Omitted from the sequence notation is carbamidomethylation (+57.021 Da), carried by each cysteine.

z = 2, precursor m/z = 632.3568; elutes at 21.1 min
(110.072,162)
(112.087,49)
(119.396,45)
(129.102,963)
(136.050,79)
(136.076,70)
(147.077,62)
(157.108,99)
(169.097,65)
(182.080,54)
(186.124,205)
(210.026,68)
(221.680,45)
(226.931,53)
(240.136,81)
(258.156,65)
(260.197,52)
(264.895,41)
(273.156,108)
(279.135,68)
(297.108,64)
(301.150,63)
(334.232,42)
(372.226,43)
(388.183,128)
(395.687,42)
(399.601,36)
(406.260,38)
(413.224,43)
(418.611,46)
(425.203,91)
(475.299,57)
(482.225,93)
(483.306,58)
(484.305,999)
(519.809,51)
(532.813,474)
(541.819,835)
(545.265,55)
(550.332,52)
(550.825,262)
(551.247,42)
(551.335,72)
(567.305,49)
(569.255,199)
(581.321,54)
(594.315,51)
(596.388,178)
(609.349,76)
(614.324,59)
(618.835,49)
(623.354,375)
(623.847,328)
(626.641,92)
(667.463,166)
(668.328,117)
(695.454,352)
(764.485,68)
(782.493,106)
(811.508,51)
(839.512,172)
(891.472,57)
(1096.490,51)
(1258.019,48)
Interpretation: RTPKIVSGKDY, 99%
Modifications: none | Formula: C56H94N16O17 | Calculated mass: 1262.6983 Da | Precursor mass error: +0.6 ppm | Share of listed intensity explained: 63% | Bonds covered: 8 of 10 | Protein: L-lactate dehydrogenase A chain (LDHA, P00338) | Protein positions: 73-83 | Precursor neutral mass: 1262.699 Da | Order not fixed by the main ion series: R1-T2, P3-K4
Labelled peaks: y1 +Y = 182.080, y2 +D = 297.108, y3 +K = 425.203, y4 +G = 482.225, y5 +S = 569.255, y6 +V = 668.328, b2 +RT = 258.156, b4 +PK = 483.306, b5 +I = 596.388, b6 +V = 695.454, b7 +S = 782.493, b8 +G = 839.512, b9++ +K = 484.305, b10++ +D = 541.819, y5-H2O = 551.247, b7-H2O = 764.485, b9-H2O++ = 475.299, b10-H2O++ = 532.813, a6 = 667.463, precursor-H2O++ = 623.354, precursor-NH3++ = 623.847, GK internal = 186.124, SGK internal = 273.156, GKD internal = 301.150, VSGK internal = 372.226, SGKD internal = 388.183, imm(R-NH3) = 112.087, imm(Y) = 136.076

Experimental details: Sampled organism(s): Homo sapiens. The protease used was chymotrypsin. The peptide ions were fragmented by HCD; the mass spectrometer was Q Exactive Plus.